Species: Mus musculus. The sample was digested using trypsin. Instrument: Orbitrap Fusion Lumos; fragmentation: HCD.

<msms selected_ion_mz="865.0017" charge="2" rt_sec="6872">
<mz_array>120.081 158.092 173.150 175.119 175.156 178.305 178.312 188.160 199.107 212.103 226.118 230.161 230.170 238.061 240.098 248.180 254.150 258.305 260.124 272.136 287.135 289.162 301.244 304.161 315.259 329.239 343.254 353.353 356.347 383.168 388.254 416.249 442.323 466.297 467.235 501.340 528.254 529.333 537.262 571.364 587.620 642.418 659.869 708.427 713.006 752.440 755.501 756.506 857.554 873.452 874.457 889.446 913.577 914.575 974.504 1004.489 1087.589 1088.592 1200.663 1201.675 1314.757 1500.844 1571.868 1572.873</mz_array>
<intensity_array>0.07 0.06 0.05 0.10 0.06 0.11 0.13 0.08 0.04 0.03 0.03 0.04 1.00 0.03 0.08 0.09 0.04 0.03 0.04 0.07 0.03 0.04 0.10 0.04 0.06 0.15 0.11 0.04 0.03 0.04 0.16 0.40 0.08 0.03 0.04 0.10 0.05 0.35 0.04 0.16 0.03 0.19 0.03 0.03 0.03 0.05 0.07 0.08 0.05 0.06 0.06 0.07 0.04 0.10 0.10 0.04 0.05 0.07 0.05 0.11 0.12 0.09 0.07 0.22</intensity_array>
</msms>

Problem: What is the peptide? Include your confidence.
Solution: [+229.1629]-WLLLTGISAQQNR - 99%

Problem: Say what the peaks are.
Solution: y1 = 175.119, y2 = 289.162, y8 = 873.452, y9 = 974.504, y10 = 1087.589, y11 = 1200.663, b1 = 416.249, b2 = 529.333, b3 = 642.418, b4 = 755.501, b6 = 913.577, y1-NH3 = 158.092, y2-NH3 = 272.136, y4-NH3 = 528.254, a1 = 388.254, a2 = 501.340, int SAQ = 287.135, whole tag = 230.170, y8 iso1 = 874.457

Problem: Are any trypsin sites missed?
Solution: None.

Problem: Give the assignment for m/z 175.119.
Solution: m/z 175.119 is y1: the last residue (R), charge 1+.

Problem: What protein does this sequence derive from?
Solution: Clathrin heavy chain 1 (Cltc, Q68FD5), residues 164 to 176; the same sequence is also encoded elsewhere (other genes: 1).

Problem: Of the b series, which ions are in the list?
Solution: b1, b2, b3, b4 and b6.